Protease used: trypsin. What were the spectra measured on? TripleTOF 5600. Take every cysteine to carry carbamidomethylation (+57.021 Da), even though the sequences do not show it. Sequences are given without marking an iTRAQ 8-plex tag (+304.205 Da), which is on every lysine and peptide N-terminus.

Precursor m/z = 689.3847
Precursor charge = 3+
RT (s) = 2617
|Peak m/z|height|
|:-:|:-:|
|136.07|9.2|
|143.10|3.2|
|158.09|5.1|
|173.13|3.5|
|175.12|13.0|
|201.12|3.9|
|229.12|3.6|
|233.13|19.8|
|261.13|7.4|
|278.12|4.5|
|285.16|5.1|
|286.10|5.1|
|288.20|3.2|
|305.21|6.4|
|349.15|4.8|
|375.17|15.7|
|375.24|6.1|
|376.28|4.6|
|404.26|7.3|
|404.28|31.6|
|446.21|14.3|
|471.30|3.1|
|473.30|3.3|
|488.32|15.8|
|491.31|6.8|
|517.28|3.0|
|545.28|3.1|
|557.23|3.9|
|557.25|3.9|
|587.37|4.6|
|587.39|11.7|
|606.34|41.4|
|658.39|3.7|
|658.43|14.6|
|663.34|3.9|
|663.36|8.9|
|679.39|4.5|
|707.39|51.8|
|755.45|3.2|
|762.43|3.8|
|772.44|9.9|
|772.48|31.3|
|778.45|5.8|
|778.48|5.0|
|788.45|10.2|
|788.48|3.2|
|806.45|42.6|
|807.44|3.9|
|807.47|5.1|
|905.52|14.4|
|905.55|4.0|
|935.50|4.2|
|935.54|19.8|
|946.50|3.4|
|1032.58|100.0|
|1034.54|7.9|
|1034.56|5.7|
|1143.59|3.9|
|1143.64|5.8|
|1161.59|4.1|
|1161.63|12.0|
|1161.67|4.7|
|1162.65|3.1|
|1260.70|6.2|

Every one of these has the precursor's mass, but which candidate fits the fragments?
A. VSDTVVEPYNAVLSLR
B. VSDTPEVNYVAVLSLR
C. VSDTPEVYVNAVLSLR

A

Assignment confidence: almost certain
Fragment matches: 175.12 = y1+, 288.20 = y2+, 375.24 = y3+, 488.32 = y4+, 587.39 = y5+, 658.43 = y6+, 772.48 = y7+, 935.54 = y8+, 1032.58 = y9+, 1161.63 = y10+, 1260.70 = y11+, 404.28 = b1+, 491.31 = b2+, 606.34 = b3+, 707.39 = b4+, 806.45 = b5+, 905.52 = b6+, 1034.56 = b7+, 158.09 = y1-NH3+, 471.30 = y4-NH3+, 755.45 = y7-NH3+, 1143.64 = y10-H2O+, 473.30 = b2-H2O+, 788.45 = b5-H2O+, 376.28 = a1+, 173.13 = internal-TV-CO, 201.12 = internal-TV, 229.12 = internal-VE, 233.13 = internal-PY-CO, 261.13 = internal-PY, 278.12 = internal-YN, 285.16 = internal-NAV, 349.15 = internal-YNA, 375.17 = internal-PYN, 446.21 = internal-PYNA, 136.07 = imm Y, 305.21 = whole tag